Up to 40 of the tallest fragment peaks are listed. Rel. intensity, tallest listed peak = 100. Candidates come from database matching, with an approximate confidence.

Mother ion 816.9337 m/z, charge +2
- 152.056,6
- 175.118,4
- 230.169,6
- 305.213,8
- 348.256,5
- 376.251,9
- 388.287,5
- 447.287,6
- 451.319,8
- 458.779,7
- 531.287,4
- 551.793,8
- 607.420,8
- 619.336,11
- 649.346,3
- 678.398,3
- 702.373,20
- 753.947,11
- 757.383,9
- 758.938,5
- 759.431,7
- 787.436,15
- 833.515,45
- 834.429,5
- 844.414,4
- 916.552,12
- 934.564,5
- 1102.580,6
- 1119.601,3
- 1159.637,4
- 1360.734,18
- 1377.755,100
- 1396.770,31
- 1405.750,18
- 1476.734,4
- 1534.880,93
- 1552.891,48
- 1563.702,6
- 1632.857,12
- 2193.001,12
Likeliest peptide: [TMTpro]-AAGDT[Phospho]PERK[TMTpro]
Match probability: 99%
Modifications: a TMTpro tag on the N-terminus, phosphorylation on T5 and a TMTpro tag on K9; Formula: C54[13C]14H116N15[15N]4O24P; Error: -0.1 ppm; Intensity explained: 26%; Backbone bonds with an ion: 6 of 8; Organism: Mus musculus
Matched peaks:
mz,ion
305.213,intact tag
348.256,a1
376.251,b1
447.287,b2
451.319,y1
458.779,y5-98(2+)
607.420,y2
619.336,b4
702.373,b5-98
833.515,y4
916.552,y5-98
1159.637,y8-98
1632.857,p

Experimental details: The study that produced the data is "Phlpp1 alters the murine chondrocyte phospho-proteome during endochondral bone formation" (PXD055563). Material from Mus musculus was analysed. Experimental condition: material: chondrocytes; extract: phosphopeptide enriched (Fe-NTA); fraction: 04. Cleavage enzyme: trypsin. MS used: Orbitrap Fusion Lumos.